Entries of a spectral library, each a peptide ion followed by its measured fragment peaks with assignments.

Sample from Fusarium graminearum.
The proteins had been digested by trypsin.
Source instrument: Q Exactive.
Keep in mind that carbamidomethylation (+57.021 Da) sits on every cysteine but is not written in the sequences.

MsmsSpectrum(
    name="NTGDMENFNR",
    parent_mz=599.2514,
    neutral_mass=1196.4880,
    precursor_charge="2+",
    peak_list=[(84.045, 13, "immonium E-H2O"), (84.082, 40), (86.097, 27), (87.056, 17, "a(1)"), (88.040, 23, "immonium D"), (101.072, 8), (102.056, 7, "immonium E"), (104.054, 21, "immonium M"), (110.072, 15), (111.056, 6), (112.088, 5, "immonium R-NH3"), (120.081, 7, "immonium F"), (126.056, 6), (129.066, 17), (129.103, 67), (130.087, 7), (136.076, 11), (143.082, 36), (147.114, 12), (159.077, 7, "TG internal"), (160.080, 15), (170.093, 6), (171.077, 39), (175.120, 27, "y(1)"), (178.054, 7), (181.061, 6), (188.071, 9), (188.104, 56, "a(2)"), (198.087, 7, "b(2)-H2O"), (199.072, 8, "b(2)-NH3"), (199.181, 5), (205.099, 16), (210.025, 12), (216.099, 45, "b(2)"), (216.133, 13), (233.096, 6), (244.166, 21), (255.109, 6, "b(3)-H2O"), (256.092, 7, "b(3)-NH3"), (272.135, 8, "y(2)-NH3"), (274.105, 12, "TGD internal"), (276.135, 8), (284.089, 7), (289.162, 11, "y(2)"), (315.203, 7), (370.137, 6, "b(4)-H2O"), (371.122, 9, "b(4)-NH3"), (388.148, 7, "b(4)"), (424.226, 7), (436.232, 16, "y(3)"), (457.249, 6), (497.746, 10), (533.241, 10), (550.275, 37, "y(4)"), (567.739, 23), (582.281, 6), (679.318, 48, "y(5)"), (696.294, 5), (810.358, 59, "y(6)"), (881.477, 7), (925.386, 33, "y(7)"), (980.551, 7), (982.409, 100, "y(8)"), (1093.435, 14)]
)
Reliability: confident